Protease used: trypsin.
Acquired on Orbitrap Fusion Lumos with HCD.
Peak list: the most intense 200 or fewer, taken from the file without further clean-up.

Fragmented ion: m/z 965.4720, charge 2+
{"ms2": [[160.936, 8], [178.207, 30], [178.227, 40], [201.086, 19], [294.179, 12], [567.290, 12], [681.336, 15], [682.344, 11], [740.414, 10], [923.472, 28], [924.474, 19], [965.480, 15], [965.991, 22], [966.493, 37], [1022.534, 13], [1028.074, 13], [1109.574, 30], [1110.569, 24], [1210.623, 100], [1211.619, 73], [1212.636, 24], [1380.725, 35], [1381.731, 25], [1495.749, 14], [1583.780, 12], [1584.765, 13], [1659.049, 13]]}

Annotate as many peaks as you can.
201.086 = b2+ | 294.179 = y2+ | 567.290 = y4+ | 681.336 = y5+ | 682.344 = y5+ isotope | 923.472 = y6+ | 924.474 = y6+ isotope | 1022.534 = y7+ | 1109.574 = y8+ | 1110.569 = y8+ isotope | 1210.623 = y9+ | 1211.619 = y9+ isotope | 1380.725 = y11+ | 1381.731 = y11+ isotope | 1495.749 = y12+

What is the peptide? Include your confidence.
EAFSDGITSVK[+114.0429]NSWFK
Confidence: 99%

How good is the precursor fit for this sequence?
Calculated m/z 965.4707 implies an error of +1.3 ppm.